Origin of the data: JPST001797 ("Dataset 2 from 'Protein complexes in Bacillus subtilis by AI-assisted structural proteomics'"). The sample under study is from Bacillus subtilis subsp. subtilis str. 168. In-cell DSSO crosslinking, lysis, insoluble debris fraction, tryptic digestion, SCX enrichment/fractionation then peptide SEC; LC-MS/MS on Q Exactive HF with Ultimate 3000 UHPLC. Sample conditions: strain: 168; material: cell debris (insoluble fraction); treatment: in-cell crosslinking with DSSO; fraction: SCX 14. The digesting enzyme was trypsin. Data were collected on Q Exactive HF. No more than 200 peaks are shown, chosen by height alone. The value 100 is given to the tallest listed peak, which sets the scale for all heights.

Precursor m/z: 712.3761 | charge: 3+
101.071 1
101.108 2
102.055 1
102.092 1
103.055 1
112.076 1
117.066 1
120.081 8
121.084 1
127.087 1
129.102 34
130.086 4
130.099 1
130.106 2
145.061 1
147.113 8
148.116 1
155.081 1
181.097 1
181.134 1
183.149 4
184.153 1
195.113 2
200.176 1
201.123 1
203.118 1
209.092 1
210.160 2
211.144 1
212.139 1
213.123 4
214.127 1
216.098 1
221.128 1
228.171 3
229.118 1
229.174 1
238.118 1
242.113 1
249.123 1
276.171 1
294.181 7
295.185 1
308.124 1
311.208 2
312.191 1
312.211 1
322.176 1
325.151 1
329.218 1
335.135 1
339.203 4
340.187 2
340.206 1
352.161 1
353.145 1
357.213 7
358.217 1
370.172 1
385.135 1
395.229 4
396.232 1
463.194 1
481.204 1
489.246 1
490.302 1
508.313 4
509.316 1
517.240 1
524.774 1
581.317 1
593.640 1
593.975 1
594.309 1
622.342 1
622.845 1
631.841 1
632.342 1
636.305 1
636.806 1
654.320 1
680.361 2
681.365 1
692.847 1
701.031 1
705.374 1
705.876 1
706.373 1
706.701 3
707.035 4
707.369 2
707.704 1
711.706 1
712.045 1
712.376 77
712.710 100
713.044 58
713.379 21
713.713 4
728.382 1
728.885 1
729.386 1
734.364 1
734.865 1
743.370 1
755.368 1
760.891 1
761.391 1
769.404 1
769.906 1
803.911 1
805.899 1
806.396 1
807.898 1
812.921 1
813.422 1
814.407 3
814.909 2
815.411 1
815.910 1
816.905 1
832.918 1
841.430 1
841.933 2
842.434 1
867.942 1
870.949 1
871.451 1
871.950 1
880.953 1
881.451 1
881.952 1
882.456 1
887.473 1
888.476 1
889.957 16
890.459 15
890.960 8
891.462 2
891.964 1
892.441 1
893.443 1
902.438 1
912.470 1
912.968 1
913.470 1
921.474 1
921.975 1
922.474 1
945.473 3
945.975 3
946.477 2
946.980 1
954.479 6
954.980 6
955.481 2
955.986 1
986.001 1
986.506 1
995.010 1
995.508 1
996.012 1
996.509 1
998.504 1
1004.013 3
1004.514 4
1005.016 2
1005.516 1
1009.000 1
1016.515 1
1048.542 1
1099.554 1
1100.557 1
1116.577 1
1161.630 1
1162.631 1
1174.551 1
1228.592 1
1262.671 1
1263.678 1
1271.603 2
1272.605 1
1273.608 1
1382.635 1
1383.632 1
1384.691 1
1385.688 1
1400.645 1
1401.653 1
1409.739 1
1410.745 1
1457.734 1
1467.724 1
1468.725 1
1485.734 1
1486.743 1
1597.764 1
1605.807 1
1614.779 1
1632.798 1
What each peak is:
  147.11 y1 +K
  294.18 y2 +F
  395.23 y3 +T
  508.31 y4 +I
  680.36 y6 +GD
  892.44 y8 +PD
  1048.54 y9 +R
  524.77 y9(2+)
  1161.63 y10 +I
  581.32 y10(2+)
  1262.67 y11 +T
  631.84 y11(2+)
  1409.74 y12 +F
  705.37 y12(2+)
  769.40 y13(2+) +Q
  812.92 y14(2+) +S
  841.43 y15(2+) +G
  889.96 y16(2+) +P
  593.64 y16(3+)
  954.48 y17(2+) +E
  1004.01 y18(2+) +V
  228.17 b2 +KV
  357.21 b3 +E
  622.34 b11(2+)
  728.38 b13(2+) +PD
  814.41 b15(2+) +GD
  870.95 b16(2+) +I
  921.47 b17(2+) +T
  995.01 b18(2+) +F
  129.10 y1-18
  130.09 y1-17
  276.17 y2-18
  490.30 y4-18
  760.89 y13-17(2+)
  803.91 y14-18(2+)
  832.92 y15-17(2+)
  880.95 y16-18(2+)
  945.47 y17-18(2+)
  210.16 b2-18
  211.14 b2-17
  339.20 b3-18
  340.19 b3-17
  805.90 b15-17(2+)
  912.47 b17-18(2+)
  986.00 b18-18(2+)
  101.11 a1
  200.18 a2
  329.22 a3
  706.37 p-18(3+)
  706.70 p-17(3+)
  712.38 p(3+)
  117.07 int(GS-28)
  127.09 int(PG-28)
  145.06 int(GS)
  155.08 int(PG)
  201.12 int(VE-28)
  216.10 int(SQ)
  221.13 int(FT-28)
  229.12 int(VE)
  242.11 int(PGS)
  249.12 int(FT)
  370.17 int(PGSQ)
  385.14 int(PDGD)
  517.24 int(PGSQF)
  101.07 imm(Q)
  102.06 imm(E)
  120.08 imm(F)
  121.08 imm(F)+i
  130.11 y1-18+i
  148.12 y1+i
  229.17 b2+i
  295.19 y2+i
  340.21 b3-18+i
  358.22 b3+i
  396.23 y3+i
  509.32 y4+i
  593.98 y16(3+)+i
  594.31 y16(3+)+2i
  622.85 b11(2+)+i
  632.34 y11(2+)+i
  681.37 y6+i
  705.88 y12(2+)+i
  707.04 p-17(3+)+i
  707.37 p-17(3+)+2i
  707.70 p-17(3+)+3i
  712.71 p(3+)+i
  713.04 p(3+)+2i
  713.38 p(3+)+3i
  728.89 b13(2+)+i
  729.39 b13(2+)+2i
  761.39 y13-17(2+)+i
  769.91 y13(2+)+i
  806.40 b15-17(2+)+i
  813.42 y14(2+)+i
  814.91 b15(2+)+i
  815.41 b15(2+)+2i
  815.91 b15(2+)+3i
  841.93 y15(2+)+i
  842.43 y15(2+)+2i
  871.45 b16(2+)+i
  871.95 b16(2+)+2i
  881.45 y16-18(2+)+i
  881.95 y16-18(2+)+2i
  882.46 y16-18(2+)+3i
  890.46 y16(2+)+i
  890.96 y16(2+)+2i
  891.46 y16(2+)+3i
  893.44 y8+i
  912.97 b17-18(2+)+i
  913.47 b17-18(2+)+2i
  921.98 b17(2+)+i
  922.47 b17(2+)+2i
  945.98 y17-18(2+)+i
  946.48 y17-18(2+)+2i
  946.98 y17-18(2+)+3i
  954.98 y17(2+)+i
  955.48 y17(2+)+2i
  955.99 y17(2+)+3i
  986.51 b18-18(2+)+i
  995.51 b18(2+)+i
  996.01 b18(2+)+2i
  996.51 b18(2+)+3i
  1004.51 y18(2+)+i
  1005.02 y18(2+)+2i
  1005.52 y18(2+)+3i
  1162.63 y10+i
  1263.68 y11+i
  1410.75 y12+i
Leading candidate: KVEPGSQFTIRPDGDITFK
Confidence: firm, 99%
Error: +0.3 ppm; Matched intensity: 91%; Cleavages seen: 16 of 18; Precursor neutral mass: 2134.106 Da